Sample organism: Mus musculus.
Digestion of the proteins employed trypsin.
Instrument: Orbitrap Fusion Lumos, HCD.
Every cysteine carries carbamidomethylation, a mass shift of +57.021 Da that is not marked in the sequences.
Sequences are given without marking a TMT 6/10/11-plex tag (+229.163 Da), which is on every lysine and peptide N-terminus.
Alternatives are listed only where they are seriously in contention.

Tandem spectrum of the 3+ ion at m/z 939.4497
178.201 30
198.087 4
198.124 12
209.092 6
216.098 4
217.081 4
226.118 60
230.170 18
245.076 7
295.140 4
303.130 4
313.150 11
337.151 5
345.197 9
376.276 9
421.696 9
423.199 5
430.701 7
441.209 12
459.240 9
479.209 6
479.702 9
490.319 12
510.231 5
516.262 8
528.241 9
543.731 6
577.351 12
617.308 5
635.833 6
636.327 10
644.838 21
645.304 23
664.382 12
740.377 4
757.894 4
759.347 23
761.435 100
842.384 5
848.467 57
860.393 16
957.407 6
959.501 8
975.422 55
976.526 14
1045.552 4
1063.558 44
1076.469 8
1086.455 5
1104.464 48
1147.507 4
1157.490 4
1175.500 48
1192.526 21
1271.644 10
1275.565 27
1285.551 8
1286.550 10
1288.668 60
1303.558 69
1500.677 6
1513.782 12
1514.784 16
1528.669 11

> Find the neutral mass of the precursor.
It is 2815.327 Da, since (m/z − 1.00728) × 3 gives that value.

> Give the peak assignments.
m/z 376.276: y1
m/z 490.319: y2
m/z 577.351: y3
m/z 664.382: y4
m/z 761.435: y5
m/z 848.467: y6
m/z 976.526: y7
m/z 1063.558: y8
m/z 1288.668: y10
m/z 644.838: y10 2+
m/z 1513.782: y12
m/z 345.197: b1
m/z 459.240: b3
m/z 516.262: b4
m/z 645.304: b5
m/z 759.347: b6
m/z 860.393: b7
m/z 975.422: b8
m/z 1104.464: b9
m/z 1175.500: b10
m/z 1303.558: b11
m/z 1528.669: b13
m/z 959.501: y7-NH3
m/z 1045.552: y8-H2O
m/z 1271.644: y10-NH3
m/z 635.833: y10-H2O 2+
m/z 636.327: y10-NH3 2+
m/z 842.384: b7-H2O
m/z 957.407: b8-H2O
m/z 1086.455: b9-H2O
m/z 1157.490: b10-H2O
m/z 1285.551: b11-H2O
m/z 617.308: a5
m/z 1076.469: a9
m/z 1147.507: a10
m/z 1275.565: a11
m/z 1500.677: a13
m/z 198.087: int NT-H2O
m/z 198.124: int QP-CO
m/z 216.098: int NT
m/z 217.081: int TD
m/z 226.118: int QP
m/z 245.076: int DE
m/z 295.140: int PQS-H2O
m/z 303.130: int SQS
m/z 313.150: int PQS
m/z 441.209: int QPQS
m/z 528.241: int PQSQS
m/z 230.170: whole tag
m/z 1286.550: b11-H2O 13C
m/z 1514.784: y12 13C

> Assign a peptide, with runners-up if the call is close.
DGGGENTDEAQPQPQSQSPSSNK
Match confidence: almost certain

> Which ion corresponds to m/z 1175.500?
The ion observed at m/z 1175.500 is b10. It represents the first 10 residues (DGGGENTDEA), charge 1+.

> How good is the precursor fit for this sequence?
+0.4 ppm, based on a calculated m/z of 939.4493.

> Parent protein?
Serine/threonine-protein phosphatase 2A 56 kDa regulatory subunit (Ppp2r5d, Q7TNL5), residues 28 to 50.